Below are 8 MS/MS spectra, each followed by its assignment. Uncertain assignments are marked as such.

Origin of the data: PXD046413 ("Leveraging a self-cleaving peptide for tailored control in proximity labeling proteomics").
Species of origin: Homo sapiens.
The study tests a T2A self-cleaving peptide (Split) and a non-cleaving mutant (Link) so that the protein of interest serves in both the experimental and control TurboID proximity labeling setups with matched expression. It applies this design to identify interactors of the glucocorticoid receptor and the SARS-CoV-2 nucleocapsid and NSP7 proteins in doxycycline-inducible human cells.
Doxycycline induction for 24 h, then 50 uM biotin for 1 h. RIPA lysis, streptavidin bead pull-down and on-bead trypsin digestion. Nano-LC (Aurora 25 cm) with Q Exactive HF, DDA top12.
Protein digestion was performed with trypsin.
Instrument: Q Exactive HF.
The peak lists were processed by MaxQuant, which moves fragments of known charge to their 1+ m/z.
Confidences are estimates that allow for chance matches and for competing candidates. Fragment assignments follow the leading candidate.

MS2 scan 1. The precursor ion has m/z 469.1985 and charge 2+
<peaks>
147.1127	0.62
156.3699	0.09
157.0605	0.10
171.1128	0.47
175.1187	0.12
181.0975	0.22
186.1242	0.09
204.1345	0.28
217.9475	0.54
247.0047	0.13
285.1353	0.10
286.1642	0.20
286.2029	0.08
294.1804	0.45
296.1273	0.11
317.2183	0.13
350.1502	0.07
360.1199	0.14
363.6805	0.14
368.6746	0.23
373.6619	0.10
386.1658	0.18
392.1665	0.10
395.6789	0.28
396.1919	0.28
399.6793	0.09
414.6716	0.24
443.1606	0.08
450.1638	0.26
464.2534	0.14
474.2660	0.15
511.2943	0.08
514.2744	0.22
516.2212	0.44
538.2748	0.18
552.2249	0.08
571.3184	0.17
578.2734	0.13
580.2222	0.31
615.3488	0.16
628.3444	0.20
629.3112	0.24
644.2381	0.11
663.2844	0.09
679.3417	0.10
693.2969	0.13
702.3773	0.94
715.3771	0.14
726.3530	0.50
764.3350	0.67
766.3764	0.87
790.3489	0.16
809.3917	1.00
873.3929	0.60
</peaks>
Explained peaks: 147.1127 is y1 +K | 294.1804 is y2 +F | 578.2734 is y4 +M[Oxidation]H | 693.2969 is y5 +D | 790.3489 is y6 +P | 395.6789 is y6++ | 360.1199 is b3 +M[Oxidation]PD | 514.2744 is y4-CH4SO | 726.3530 is y6-CH4SO | 363.6805 is y6-CH4SO++ | 181.0975 is b2-CH4SO
Proposed peptides: {"M[Oxidation]PDM[Oxidation]HFK": "probable"}
Mods: oxidation on M1 and oxidation on M4
Elemental formula: C40H60N10O12S2
Taxon: Homo sapiens

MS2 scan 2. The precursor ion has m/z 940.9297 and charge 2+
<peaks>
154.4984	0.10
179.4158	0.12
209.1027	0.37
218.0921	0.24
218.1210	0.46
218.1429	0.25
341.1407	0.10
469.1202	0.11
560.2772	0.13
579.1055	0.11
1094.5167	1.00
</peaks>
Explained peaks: 1094.5167 is b9
Proposed peptides: {"DTLYMVWGQGRHM[Oxidation]DR": "outside chance", "DTLYM[Oxidation]VWGQGRHMDR": "outside chance"}

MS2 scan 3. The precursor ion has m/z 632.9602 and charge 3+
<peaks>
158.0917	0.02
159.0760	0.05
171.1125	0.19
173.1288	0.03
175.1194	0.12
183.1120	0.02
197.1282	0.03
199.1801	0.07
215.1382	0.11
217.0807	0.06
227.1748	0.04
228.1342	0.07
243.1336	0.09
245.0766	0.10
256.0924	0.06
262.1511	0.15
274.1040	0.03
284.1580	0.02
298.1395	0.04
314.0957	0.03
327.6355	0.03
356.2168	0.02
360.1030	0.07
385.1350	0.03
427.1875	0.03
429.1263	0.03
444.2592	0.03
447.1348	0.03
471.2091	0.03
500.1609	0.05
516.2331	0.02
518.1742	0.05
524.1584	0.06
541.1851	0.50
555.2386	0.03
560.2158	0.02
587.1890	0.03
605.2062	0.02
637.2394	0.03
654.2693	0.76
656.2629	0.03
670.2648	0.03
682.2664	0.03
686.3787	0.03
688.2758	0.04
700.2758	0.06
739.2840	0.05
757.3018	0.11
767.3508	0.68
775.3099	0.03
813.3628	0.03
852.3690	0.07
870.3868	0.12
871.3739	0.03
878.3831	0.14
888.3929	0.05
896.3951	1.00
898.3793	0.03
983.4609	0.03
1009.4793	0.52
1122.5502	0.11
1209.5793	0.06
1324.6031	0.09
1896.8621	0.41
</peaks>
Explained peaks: 175.1194 is y1 +R | 262.1511 is y2 +S | 159.0760 is b2 +TG | 813.3628 is b9 | 870.3868 is b10 +G | 158.0917 is y1-NH3 | 1009.4793 is y9-H2O | 852.3690 is b10-H2O | 1896.8621 is precursor
Proposed peptides: {"TGHSGASSQGTFTLDTSSR": "probable"}
Mods: none
Elemental formula: C76H121N25O32
Taxon: Homo sapiens

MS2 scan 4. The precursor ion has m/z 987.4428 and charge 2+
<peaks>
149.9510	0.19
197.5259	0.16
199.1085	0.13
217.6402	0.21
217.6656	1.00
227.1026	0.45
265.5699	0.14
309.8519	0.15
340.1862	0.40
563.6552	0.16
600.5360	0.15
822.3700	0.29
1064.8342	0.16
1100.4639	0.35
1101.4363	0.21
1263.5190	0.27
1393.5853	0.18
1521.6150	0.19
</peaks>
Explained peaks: 822.3700 is y8 | 1100.4639 is y10 +YD | 1263.5190 is y11 +Y | 1521.6150 is y13 +EE | 340.1862 is b3 +LPE
Proposed peptides: {"LPEIEEYYDGNTSSNSR": "probable"}
Mods: none
Elemental formula: C83H124N22O34
Taxon: Homo sapiens

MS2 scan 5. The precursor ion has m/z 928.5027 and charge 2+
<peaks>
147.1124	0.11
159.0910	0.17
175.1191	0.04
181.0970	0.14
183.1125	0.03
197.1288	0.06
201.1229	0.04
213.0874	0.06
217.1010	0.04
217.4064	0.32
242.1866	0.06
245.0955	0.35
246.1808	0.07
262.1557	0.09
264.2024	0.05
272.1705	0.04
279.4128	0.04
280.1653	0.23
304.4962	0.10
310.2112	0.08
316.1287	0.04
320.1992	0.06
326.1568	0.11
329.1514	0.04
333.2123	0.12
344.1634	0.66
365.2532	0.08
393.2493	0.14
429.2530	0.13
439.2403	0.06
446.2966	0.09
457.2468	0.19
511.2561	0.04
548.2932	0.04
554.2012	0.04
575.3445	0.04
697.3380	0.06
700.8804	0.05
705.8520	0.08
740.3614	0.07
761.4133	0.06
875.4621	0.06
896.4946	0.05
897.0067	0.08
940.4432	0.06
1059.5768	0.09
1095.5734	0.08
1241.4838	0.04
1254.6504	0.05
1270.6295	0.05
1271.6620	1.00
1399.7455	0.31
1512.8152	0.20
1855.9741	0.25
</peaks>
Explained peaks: 147.1124 is y1 +K | 246.1808 is y2 +V | 333.2123 is y3 +S | 446.2966 is y4 +L | 575.3445 is y5 +E | 761.4133 is y6 +W | 875.4621 is y7 +N | 1059.5768 is y9 +IA | 1271.6620 is y11 +PD | 1399.7455 is y12 +K | 1512.8152 is y13 +I | 245.0955 is b2 +M[Oxidation]P | 344.1634 is b3 +V | 457.2468 is b4 +I | 1095.5734 is b10 | 548.2932 is b10++ | 705.8520 is b12++ +WE | 1254.6504 is y11-NH3 | 181.0970 is b2-CH4SO | 280.1653 is b3-CH4SO | 326.1568 is b3-H2O | 393.2493 is b4-CH4SO | 439.2403 is b4-H2O | 697.3380 is b12-NH3++ | 217.1010 is a2 | 429.2530 is a4 | 183.1125 is internal LS-H2O | 197.1288 is internal PV | 201.1229 is internal LS | 213.0874 is internal PD | 242.1866 is internal IK | 310.2112 is internal PVI | 316.1287 is internal WE | 159.0910 is imm(W)
Proposed peptides: {"M[Oxidation]PVIKPDIANWELSVK": "secure"}
Mods: oxidation on M1
Elemental formula: C85H138N20O24S
Taxon: Homo sapiens

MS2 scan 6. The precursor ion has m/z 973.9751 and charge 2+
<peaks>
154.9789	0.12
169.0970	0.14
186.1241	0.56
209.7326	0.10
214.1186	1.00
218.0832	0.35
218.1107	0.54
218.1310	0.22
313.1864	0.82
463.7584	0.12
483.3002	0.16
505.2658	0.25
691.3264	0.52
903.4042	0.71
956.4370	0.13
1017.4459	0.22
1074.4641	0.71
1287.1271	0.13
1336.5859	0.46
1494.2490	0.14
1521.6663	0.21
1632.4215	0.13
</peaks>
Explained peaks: 483.3002 is y4 | 186.1241 is b2 +GK | 1336.5859 is b13 | 169.0970 is b2-NH3
Proposed peptides: {"GKGMQAGTDTLEM[Oxidation]QHAKK": "outside chance", "GKGM[Oxidation]QAGTDTLEMQHAKK": "outside chance"}

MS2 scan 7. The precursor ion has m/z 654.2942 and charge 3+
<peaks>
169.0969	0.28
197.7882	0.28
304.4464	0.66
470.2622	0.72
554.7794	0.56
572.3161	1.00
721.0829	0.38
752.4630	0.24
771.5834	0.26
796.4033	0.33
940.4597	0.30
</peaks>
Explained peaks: 470.2622 is b4
Proposed peptides: {"NLLEENFEEHSMSPER": "uncertain"}

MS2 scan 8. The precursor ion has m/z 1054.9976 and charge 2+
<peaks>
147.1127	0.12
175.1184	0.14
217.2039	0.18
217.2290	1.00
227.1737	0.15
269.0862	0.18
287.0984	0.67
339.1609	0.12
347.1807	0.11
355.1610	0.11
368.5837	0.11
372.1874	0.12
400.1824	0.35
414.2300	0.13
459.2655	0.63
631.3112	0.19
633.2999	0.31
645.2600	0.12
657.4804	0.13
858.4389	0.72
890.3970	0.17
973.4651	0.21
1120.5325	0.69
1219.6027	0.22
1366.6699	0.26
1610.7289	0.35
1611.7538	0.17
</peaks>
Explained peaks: 175.1184 is y1 +R | 459.2655 is y4 +IGN | 631.3112 is y6 +GD | 858.4389 is y9 +AGV | 973.4651 is y10 +D | 1120.5325 is y11 +F | 1219.6027 is y12 +V | 1366.6699 is y13 +F | 1610.7289 is y15 +ED | 287.0984 is b3 +DGN | 400.1824 is b4 +L | 269.0862 is b3-H2O | 372.1874 is a4
Proposed peptides: {"DGNLVEDFVFDAGVGDIGNR": "secure"}
Mods: none
Elemental formula: C91H137N25O33
Taxon: Homo sapiens